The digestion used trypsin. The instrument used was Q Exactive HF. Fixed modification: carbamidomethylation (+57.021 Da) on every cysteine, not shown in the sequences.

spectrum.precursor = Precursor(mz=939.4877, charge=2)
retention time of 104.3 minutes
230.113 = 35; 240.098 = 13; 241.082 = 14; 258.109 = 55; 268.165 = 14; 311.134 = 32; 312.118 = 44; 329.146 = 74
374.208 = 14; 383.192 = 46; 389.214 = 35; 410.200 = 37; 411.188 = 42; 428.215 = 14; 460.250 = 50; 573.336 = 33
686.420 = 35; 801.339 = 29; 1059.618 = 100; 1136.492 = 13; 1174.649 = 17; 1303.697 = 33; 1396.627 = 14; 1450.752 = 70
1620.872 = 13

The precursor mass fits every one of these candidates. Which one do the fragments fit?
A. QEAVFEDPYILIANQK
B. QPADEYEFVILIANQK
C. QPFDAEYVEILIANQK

The answer is QEAVFEDPYILIANQK, option A. In terms of matched b and y ions, the counts are 12 for A, 4 for B and 4 for C.

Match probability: 99%
Peak labels: a2 at 230.113 | b2-H2O at 240.098 | b2-NH3 at 241.082 | b2 at 258.109 | b3-H2O at 311.134 | b3-NH3 at 312.118 | b3 at 329.146 | internal-PYI at 374.208 | y3 at 389.214 | b4-H2O at 410.200 | b4-NH3 at 411.188 | b4 at 428.215 | y4 at 460.250 | y5 at 573.336 | y6 at 686.420 | b7-H2O at 801.339 | y9 at 1059.618 | y10 at 1174.649 | y11 at 1303.697 | y12 at 1450.752 | y14 at 1620.872